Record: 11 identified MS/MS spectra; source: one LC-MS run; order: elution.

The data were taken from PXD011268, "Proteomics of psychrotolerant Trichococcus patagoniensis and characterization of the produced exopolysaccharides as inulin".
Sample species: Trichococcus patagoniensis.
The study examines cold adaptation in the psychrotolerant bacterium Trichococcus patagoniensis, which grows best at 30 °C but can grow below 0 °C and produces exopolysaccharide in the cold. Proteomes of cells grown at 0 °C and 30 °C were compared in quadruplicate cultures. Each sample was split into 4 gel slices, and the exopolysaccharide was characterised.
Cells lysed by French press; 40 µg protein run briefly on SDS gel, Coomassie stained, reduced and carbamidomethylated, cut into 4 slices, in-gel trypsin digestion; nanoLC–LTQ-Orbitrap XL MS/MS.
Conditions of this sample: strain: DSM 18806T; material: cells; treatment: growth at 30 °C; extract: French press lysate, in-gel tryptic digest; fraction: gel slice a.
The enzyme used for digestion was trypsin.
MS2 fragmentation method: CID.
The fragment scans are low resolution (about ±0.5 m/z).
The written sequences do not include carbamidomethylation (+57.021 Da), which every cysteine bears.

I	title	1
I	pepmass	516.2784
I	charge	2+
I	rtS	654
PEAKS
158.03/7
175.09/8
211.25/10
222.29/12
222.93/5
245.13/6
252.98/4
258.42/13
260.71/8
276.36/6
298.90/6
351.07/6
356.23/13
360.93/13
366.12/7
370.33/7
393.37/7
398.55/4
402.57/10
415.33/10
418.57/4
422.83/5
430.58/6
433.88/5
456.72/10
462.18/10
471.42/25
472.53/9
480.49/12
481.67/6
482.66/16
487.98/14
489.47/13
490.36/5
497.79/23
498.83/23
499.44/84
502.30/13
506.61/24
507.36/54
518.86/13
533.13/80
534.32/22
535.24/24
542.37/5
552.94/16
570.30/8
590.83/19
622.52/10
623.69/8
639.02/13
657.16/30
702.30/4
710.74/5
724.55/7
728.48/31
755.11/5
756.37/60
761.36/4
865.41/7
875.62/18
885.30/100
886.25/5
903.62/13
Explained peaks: y(4)+ at 462.18 | y(5)+ at 533.13 | b(6)+ at 570.30 | b(7)+ at 657.16 | b(8)+ at 756.37 | b(9)+ at 885.30 | b(4)-H2O+ at 366.12 | a(4)+ at 356.23 | p-H2O++ at 507.36 | y(5)+ iso1 at 534.32 | b(9)+ iso1 at 886.25
Matches:
1) RGIGDASVEK [99%]
Mods: none | Bonds covered: 5 of 9 | From protein: ATP-dependent DNA helicase (C8U37_10698, A0A2T5IMH2)

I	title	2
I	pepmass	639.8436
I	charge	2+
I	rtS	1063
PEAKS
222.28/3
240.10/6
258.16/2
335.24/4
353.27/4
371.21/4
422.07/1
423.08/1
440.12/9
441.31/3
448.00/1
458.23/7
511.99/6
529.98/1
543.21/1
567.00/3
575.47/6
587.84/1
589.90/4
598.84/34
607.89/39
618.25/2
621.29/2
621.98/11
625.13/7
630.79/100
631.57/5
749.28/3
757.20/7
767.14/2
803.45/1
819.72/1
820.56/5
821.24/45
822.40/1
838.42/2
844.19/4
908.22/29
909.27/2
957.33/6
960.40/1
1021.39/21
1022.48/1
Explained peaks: y(4)+ at 511.99 | y(5)+ at 625.13 | y(7)+ at 821.24 | y(8)+ at 908.22 | y(9)+ at 1021.39 | y(10)++ at 575.47 | b(3)+ at 371.21 | b(4)+ at 458.23 | b(2)-H2O+ at 240.10 | b(4)-H2O+ at 440.12 | b(7)-H2O+ at 749.28 | a(9)+ at 957.33 | p-H2O++ at 630.79 | b(4)-H2O+ iso1 at 441.31 | y(7)+ iso1 at 822.40 | y(8)+ iso1 at 909.27 | y(9)+ iso1 at 1022.48
Matches:
1) EKLSPVLAM[Oxidation]M[Oxidation]K [99%]
Mods: oxidation on M9 and oxidation on M10 | Bonds covered: 6 of 10 | From protein: Aldehyde-alcohol dehydrogenase (C8U37_1337, A0A2T5I843)

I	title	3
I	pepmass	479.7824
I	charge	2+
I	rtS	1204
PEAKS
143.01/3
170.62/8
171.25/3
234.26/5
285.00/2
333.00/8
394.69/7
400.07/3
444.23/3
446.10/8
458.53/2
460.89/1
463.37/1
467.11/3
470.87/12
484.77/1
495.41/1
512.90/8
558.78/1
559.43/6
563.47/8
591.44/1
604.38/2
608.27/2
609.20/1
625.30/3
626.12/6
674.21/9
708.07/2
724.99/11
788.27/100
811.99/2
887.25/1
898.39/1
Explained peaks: y(3)+ at 333.00 | y(4)+ at 446.10 | y(6)+ at 674.21 | y(7)+ at 788.27 | y(7)++ at 394.69 | y(8)++ at 444.23 | b(4)+ at 400.07 | b(5)+ at 512.90 | b(6)+ at 626.12 | b(7)+ at 724.99 | b(7)-NH3+ at 708.07 | a(2)+ at 143.01 | p-H2O++ at 470.87
Matches:
1) AVNDIIVSK [99%]
Mods: none | Bonds covered: 7 of 8 | From protein: Aldehyde-alcohol dehydrogenase (C8U37_1337, A0A2T5I843)

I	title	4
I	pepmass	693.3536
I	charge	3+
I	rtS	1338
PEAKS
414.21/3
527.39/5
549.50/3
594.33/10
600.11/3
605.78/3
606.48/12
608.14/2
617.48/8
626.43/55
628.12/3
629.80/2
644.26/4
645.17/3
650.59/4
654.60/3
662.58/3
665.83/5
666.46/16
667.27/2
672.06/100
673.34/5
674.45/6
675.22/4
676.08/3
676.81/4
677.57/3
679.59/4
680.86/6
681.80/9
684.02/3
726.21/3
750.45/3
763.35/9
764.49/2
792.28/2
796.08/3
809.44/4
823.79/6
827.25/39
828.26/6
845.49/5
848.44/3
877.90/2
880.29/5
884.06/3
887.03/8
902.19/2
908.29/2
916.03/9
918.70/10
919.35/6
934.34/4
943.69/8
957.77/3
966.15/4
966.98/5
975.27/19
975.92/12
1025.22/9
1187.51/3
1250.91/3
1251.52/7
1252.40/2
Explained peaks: y(6)+ at 726.21 | y(9)+ at 1025.22 | y(11)+ at 1251.52 | y(11)++ at 626.43 | y(15)++ at 845.49 | y(16)++ at 918.70 | y(17)++ at 975.27 | b(7)+ at 827.25 | b(12)++ at 676.81 | b(14)++ at 823.79 | b(15)++ at 880.29 | b(16)++ at 916.03 | b(6)-H2O+ at 672.06 | b(7)+ iso1 at 828.26 | y(11)+ iso1 at 1252.40
Matches:
1) KLM[Oxidation]STIHPEGNQFM[Oxidation]IATK [99%]
Mods: oxidation on M3 and oxidation on M14 | Bonds covered: 9 of 17 | From protein: P-type Ca(2+) transporter (C8U37_10563, A0A2T5IMW7)

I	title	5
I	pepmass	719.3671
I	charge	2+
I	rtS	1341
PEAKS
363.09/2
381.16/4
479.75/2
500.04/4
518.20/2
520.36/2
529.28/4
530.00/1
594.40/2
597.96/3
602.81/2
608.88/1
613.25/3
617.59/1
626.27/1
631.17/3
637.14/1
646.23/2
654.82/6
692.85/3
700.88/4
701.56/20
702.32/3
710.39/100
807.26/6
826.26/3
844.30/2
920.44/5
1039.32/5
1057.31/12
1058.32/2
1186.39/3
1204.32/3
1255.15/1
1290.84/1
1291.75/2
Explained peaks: y(7)+ at 807.26 | y(8)+ at 920.44 | y(10)++ at 597.96 | y(12)++ at 654.82 | b(6)+ at 631.17 | b(8)+ at 844.30 | b(11)+ at 1204.32 | b(5)-H2O+ at 500.04 | b(6)-H2O+ at 613.25 | b(8)-H2O+ at 826.26 | b(11)-H2O+ at 1186.39 | b(10)+ or y(9)+ at 1057.31 | p-H2O++ at 710.39
Matches:
1) EGGHHLNVNVFSK [99%]
Mods: none | Bonds covered: 6 of 12 | From protein: Formate acetyltransferase (C8U37_10680, A0A2T5IM95)

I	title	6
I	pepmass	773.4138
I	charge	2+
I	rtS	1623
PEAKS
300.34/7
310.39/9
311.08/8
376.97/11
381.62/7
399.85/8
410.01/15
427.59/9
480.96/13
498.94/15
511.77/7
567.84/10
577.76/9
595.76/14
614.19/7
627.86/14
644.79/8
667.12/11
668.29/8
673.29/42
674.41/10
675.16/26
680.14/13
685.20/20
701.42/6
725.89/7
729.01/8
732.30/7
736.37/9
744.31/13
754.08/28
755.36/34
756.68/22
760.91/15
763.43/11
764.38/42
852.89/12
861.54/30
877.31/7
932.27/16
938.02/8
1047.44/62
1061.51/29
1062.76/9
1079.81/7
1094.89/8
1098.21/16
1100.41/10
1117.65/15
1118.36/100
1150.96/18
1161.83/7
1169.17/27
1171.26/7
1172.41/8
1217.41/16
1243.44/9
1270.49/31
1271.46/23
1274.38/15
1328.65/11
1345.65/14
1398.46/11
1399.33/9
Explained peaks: y(3)+ at 376.97 | y(6)+ at 675.16 | y(9)+ at 932.27 | y(10)+ at 1047.44 | y(11)+ at 1118.36 | y(12)+ at 1217.41 | y(13)+ at 1274.38 | y(14)+ at 1345.65 | y(14)++ at 673.29 | b(6)+ at 498.94 | b(7)+ at 614.19 | b(8)+ at 685.20 | b(12)+ at 1098.21 | b(14)+ at 1270.49 | y(11)-H2O+ at 1100.41 | b(4)-H2O+ at 311.08 | b(5)-H2O+ at 410.01 | b(6)-H2O+ at 480.96 | b(8)-H2O+ at 667.12 | b(9)-H2O+ at 754.08 | p-H2O++ at 764.38 | b(14)+ iso1 at 1271.46
Matches:
1) TVAGVADASVNLATEK [99%]
Mods: none | Bonds covered: 11 of 15 | From protein: Copper-exporting P-type ATPase (C8U37_1256, A0A2T5IAT8)

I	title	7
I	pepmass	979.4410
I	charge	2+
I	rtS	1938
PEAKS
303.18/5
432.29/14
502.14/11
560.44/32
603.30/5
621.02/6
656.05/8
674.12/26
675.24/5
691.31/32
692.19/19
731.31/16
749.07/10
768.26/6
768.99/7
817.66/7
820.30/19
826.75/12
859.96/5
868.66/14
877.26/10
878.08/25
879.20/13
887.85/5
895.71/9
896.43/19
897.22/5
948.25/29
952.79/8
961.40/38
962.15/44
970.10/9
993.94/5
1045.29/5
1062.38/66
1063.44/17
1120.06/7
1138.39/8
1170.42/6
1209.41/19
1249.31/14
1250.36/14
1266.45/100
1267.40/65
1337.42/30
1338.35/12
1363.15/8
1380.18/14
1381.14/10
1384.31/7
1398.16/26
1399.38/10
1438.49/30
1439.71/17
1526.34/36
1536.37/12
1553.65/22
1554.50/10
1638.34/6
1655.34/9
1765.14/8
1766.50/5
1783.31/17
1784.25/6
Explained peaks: y(2)+ at 303.18 | y(3)+ at 432.29 | y(4)+ at 560.44 | y(5)+ at 691.31 | y(6)+ at 820.30 | y(7)+ at 948.25 | y(8)+ at 1062.38 | y(9)+ at 1209.41 | y(10)+ at 1266.45 | y(11)+ at 1337.42 | y(12)+ at 1438.49 | y(13)+ at 1553.65 | y(14)++ at 826.75 | y(15)++ at 877.26 | b(6)+ at 621.02 | b(8)+ at 749.07 | b(9)+ at 896.43 | b(11)+ at 1138.39 | b(14)+ at 1526.34 | b(15)+ at 1655.34 | y(8)-NH3+ at 1045.29 | y(13)-H2O++ at 768.26 | y(14)-H2O++ at 817.66 | b(5)-H2O+ at 502.14 | b(6)-H2O+ at 603.30 | b(8)-H2O+ at 731.31 | b(16)-NH3+ at 1766.50 | b(7)-H2O+ or y(5)-NH3+ at 674.12 | b(12)-H2O+ or y(10)-NH3+ at 1249.31 | p-H2O++ at 970.10 | y(8)+ iso1 at 1063.44 | y(11)+ iso1 at 1338.35 | y(13)+ iso1 at 1554.50
Matches:
1) GFTVDTAGFNQEMQEQR [99%]
Mods: none | Bonds covered: 14 of 16 | From protein: Alanine--tRNA ligase (alaS, A0A2T5IR94)

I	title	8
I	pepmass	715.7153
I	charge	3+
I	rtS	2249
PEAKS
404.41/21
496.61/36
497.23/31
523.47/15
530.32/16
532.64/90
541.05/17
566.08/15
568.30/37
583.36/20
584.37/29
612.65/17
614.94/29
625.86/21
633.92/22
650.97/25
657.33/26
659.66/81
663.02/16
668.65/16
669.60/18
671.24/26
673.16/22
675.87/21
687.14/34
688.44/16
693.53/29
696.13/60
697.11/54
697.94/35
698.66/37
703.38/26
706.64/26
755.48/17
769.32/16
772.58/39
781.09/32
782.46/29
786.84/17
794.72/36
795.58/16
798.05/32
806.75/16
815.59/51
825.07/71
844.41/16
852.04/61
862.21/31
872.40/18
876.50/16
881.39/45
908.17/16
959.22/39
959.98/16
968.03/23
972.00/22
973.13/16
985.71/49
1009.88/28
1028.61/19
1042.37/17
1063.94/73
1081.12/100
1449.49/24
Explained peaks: y(5)+ at 696.13 | y(10)++ at 568.30 | y(11)++ at 625.86 | y(14)++ at 781.09 | y(15)++ at 825.07 | y(16)++ at 881.39 | b(5)+ at 497.23 | b(6)+ at 584.37 | b(8)+ at 782.46 | b(11)++ at 541.05 | b(14)++ at 668.65 | b(15)+ at 1449.49 | b(16)++ at 806.75 | b(19)++ at 985.71 | y(16)-H2O++ at 872.40 | y(18)-H2O++ at 972.00 | y(19)-H2O++ at 1028.61 | b(14)-H2O++ at 659.66 | b(16)-H2O++ at 798.05
Matches:
1) ALAQLSPTLDAPSAIYEQTR [90%]
Mods: none | Bonds covered: 11 of 19 | From protein: Oligopeptidase F (C8U37_11454, A0A2T5IHP8)

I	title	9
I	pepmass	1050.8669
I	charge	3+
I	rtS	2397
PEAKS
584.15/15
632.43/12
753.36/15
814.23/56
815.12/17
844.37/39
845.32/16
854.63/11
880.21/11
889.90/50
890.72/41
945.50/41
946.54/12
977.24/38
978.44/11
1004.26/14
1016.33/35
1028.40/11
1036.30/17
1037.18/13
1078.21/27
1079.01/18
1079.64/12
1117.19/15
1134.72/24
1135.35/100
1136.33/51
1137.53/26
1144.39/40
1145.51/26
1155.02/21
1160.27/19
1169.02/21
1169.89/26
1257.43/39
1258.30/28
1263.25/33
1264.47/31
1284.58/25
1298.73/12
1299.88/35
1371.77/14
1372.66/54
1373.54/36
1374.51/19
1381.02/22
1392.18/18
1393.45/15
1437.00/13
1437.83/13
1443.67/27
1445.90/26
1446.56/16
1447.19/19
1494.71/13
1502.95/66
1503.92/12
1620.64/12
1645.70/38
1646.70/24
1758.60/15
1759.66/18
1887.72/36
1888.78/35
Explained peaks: y(6)+ at 814.23 | y(7)+ at 977.24 | y(8)+ at 1078.21 | y(9)+ at 1135.35 | y(10)+ at 1263.25 | y(12)++ at 753.36 | y(13)+ at 1620.64 | y(14)++ at 854.63 | y(15)++ at 889.90 | y(17)++ at 1004.26 | b(5)+ at 584.15 | b(7)+ at 844.37 | b(8)+ at 945.50 | b(9)+ at 1016.33 | b(10)+ at 1144.39 | b(11)+ at 1257.43 | b(12)+ at 1372.66 | b(13)+ at 1443.67 | b(15)+ at 1645.70 | b(16)+ at 1758.60 | b(16)++ at 880.21 | b(17)+ at 1887.72 | b(21)++ at 1169.02 | b(24)++ at 1381.02 | b(25)++ at 1445.90 | b(26)++ at 1502.95 | b(25)-H2O++ at 1437.00 | y(6)+ iso1 at 815.12 | b(7)+ iso1 at 845.32 | b(8)+ iso1 at 946.54 | y(7)+ iso1 at 978.44 | y(9)+ iso1 at 1136.33 | b(10)+ iso1 at 1145.51 | b(11)+ iso1 at 1258.30 | b(12)+ iso1 at 1373.54 | b(15)+ iso1 at 1646.70 | b(16)+ iso1 at 1759.66 | b(17)+ iso1 at 1888.78
Matches:
1) TVIRNPYTAQIDASDLEKGTYPYYMLK [99%]
Mods: none | Bonds covered: 19 of 26 | From protein: Glutamine--fructose-6-phosphate aminotransferase [isomerizing] (glmS, A0A2T5INW7)

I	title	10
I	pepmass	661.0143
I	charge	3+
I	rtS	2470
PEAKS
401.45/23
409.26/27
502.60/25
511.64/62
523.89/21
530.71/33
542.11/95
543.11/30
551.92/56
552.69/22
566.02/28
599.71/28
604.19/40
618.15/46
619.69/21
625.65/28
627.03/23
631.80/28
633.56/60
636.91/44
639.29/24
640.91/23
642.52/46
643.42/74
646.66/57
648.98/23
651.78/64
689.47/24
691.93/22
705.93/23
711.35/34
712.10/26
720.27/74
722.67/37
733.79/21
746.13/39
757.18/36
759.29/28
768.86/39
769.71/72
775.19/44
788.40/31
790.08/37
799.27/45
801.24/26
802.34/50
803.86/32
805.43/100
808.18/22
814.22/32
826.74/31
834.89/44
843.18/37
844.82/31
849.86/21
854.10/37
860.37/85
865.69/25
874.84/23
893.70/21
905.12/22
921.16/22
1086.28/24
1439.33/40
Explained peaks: y(5)+ at 542.11 | y(7)+ at 746.13 | y(8)+ at 860.37 | y(10)++ at 530.71 | y(16)++ at 874.84 | b(4)+ at 523.89 | b(5)+ at 636.91 | b(7)+ at 808.18 | b(8)+ at 921.16 | b(9)++ at 511.64 | b(11)++ at 618.15 | b(12)++ at 646.66 | b(13)+ at 1439.33 | b(13)++ at 720.27 | b(14)++ at 768.86 | b(16)++ at 854.10 | y(16)-H2O++ at 865.69 | b(9)-H2O++ at 502.60 | b(13)-H2O++ at 711.35 | b(16)-H2O++ at 844.82 | y(5)+ iso1 at 543.11
Matches:
1) TMQYIGNITVNGFPGIQK [99%]
Mods: none | Bonds covered: 12 of 17 | From protein: Pyruvate carboxylase (C8U37_10548, A0A2T5IMW3)

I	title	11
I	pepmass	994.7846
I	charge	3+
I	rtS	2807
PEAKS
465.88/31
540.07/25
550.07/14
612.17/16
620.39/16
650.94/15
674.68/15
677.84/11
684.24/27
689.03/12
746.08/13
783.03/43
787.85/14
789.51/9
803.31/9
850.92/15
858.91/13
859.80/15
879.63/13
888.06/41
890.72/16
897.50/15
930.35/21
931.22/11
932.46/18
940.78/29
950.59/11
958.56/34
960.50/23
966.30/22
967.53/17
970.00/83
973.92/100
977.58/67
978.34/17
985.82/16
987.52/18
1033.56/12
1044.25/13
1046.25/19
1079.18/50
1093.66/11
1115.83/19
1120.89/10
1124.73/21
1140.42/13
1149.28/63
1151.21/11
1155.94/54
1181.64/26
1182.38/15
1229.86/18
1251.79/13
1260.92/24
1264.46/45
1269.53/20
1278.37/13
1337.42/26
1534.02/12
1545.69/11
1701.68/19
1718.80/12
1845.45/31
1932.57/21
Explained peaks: y(10)+ at 1149.28 | y(11)+ at 1264.46 | y(13)++ at 746.08 | y(15)++ at 858.91 | y(16)++ at 932.46 | b(14)++ at 803.31 | b(15)+ at 1718.80 | b(15)++ at 859.80 | b(17)++ at 966.30 | y(20)-H2O++ at 1151.21
Matches:
1) GNEM[Oxidation]TDVLNEFPELIDPNTGESLM[Oxidation]ER [90%]
Mods: oxidation on M4 and oxidation on M24 | Bonds covered: 7 of 25 | From protein: V-type ATP synthase alpha chain (atpA, A0A2T5IRF4)